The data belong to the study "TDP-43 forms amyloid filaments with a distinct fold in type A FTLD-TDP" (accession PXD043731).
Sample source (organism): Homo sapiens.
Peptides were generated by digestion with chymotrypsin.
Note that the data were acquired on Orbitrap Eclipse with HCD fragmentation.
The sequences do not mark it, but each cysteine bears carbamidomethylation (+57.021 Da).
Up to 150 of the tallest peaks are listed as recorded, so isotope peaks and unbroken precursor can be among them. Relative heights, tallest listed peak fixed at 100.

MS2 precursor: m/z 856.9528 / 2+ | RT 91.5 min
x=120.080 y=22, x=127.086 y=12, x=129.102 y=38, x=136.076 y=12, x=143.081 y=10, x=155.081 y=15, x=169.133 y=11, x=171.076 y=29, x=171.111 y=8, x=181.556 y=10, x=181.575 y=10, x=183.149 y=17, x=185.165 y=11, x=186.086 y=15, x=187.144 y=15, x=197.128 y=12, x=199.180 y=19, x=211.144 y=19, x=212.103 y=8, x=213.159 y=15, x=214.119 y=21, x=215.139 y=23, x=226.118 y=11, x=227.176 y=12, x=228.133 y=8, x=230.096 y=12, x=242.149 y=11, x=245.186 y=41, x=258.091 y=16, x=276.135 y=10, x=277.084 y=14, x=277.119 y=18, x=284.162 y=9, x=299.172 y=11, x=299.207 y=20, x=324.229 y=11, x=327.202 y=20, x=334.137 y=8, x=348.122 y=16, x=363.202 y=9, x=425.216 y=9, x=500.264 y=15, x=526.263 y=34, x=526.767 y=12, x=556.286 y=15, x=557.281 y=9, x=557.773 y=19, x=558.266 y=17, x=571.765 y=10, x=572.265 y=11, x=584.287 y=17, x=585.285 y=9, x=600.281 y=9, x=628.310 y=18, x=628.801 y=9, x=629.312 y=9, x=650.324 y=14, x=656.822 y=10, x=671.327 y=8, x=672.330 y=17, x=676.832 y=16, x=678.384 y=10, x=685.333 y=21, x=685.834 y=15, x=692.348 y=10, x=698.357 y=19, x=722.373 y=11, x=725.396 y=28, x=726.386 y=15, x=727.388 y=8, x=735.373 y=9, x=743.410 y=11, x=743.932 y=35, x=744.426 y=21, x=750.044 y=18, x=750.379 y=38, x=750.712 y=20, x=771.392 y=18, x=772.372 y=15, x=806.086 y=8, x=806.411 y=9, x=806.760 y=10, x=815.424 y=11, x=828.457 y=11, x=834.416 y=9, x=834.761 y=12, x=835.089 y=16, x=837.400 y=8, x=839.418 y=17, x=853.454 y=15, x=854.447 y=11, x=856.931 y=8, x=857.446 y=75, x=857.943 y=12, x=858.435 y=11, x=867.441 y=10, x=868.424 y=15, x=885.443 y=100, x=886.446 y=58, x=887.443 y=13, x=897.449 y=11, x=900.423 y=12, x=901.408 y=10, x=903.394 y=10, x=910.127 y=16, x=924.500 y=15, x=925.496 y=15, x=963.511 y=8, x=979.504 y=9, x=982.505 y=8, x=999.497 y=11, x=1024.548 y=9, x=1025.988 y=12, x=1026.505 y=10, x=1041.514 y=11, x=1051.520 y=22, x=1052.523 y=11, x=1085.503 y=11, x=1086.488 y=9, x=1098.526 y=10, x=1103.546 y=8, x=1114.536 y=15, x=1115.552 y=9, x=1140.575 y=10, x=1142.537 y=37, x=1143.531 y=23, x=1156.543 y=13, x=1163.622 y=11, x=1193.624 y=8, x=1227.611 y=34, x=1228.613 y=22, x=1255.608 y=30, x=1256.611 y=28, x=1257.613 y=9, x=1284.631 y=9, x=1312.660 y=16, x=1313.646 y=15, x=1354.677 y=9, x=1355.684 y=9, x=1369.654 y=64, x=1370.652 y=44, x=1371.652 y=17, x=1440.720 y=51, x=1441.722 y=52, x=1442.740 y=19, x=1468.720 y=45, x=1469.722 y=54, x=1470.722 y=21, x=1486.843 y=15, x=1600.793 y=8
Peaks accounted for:
245.19,y2
828.46,y8
215.14,b2
672.33,b6
771.39,b7
885.44,b8
982.51,b9
1142.54,b10
571.77,b10^2
1255.61,b11
628.31,b11^2
656.82,b12^2
1369.65,b13
685.33,b13^2
1468.72,b14
227.18,y2-18
1024.55,y10-17
197.13,b2-18
867.44,b8-18
868.42,b8-17
187.14,a2
857.45,a8
1114.54,a10
1227.61,a11
1440.72,a14
214.12,int(GGV)
228.13,int(IGG)
327.20,int(IGGV)
584.29,int(PCIGGV)
572.27,b10^2 iso1
585.29,int(PCIGGV) iso1
685.83,b13^2 iso1
886.45,b8 iso1
887.44,b8 iso2
1143.53,b10 iso1
1228.61,a11 iso1
1256.61,b11 iso1
1257.61,b11 iso2
1370.65,b13 iso1
1371.65,b13 iso2
1441.72,a14 iso1
1469.72,b14 iso1
1470.72,b14 iso2
Assignment: LTADDRVNPCIGGVIL (99%)
Modifications: only the fixed ones
Theoretical neutral mass: 1711.8927 Da
Precursor error: -1.0 ppm
Source protein: Fructose-bisphosphate aldolase A (ALDOA, P04075)
Species: Homo sapiens
Order not shown by the fragments: L1-T2, A3-R6